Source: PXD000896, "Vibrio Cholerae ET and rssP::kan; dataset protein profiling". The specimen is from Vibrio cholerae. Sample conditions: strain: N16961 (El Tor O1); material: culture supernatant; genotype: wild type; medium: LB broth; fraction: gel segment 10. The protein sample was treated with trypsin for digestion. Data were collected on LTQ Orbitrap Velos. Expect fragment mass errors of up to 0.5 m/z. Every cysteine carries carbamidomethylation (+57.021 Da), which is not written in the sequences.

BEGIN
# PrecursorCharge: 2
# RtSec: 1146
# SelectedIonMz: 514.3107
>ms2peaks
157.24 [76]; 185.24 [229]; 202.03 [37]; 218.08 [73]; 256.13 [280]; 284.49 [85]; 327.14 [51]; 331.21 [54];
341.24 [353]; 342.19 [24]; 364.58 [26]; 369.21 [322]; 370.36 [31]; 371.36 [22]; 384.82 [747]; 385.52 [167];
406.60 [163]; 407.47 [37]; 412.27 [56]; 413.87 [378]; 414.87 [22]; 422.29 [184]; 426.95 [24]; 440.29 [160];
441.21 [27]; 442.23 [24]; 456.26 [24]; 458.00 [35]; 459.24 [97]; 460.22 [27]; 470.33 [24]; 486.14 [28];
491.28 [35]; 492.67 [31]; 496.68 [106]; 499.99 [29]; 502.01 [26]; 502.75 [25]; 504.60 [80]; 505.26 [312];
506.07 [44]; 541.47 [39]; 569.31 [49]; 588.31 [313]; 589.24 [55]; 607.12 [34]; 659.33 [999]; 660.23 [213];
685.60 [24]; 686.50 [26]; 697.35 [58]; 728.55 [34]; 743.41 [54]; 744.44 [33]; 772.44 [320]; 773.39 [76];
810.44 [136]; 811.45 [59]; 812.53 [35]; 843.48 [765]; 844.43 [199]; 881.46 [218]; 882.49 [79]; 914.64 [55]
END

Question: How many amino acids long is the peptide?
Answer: The peptide is 10 residues long.

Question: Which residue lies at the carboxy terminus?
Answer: Lysine (K).

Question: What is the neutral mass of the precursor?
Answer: 1026.607 Da = 2 × (m/z − 1.00728).

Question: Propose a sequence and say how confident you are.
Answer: LAAIAEQIAK 0.99

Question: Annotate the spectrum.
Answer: 218.08 [y2], 331.21 [y3], 459.24 [y4], 588.31 [y5], 659.33 [y6], 772.44 [y7], 843.48 [y8], 914.64 [y9], 185.24 [b2], 256.13 [b3], 369.21 [b4], 440.29 [b5], 569.31 [b6], 697.35 [b7], 810.44 [b8], 881.46 [b9], 341.24 [a4], 412.27 [a5], 422.29 [b5-H2O or y8++], 505.26 [precursor-H2O++], 370.36 [b4 M+1], 460.22 [y4 M+1], 589.24 [y5 M+1], 660.23 [y6 M+1], 773.39 [y7 M+1], 811.45 [b8 M+1], 844.43 [y8 M+1], 882.49 [b9 M+1]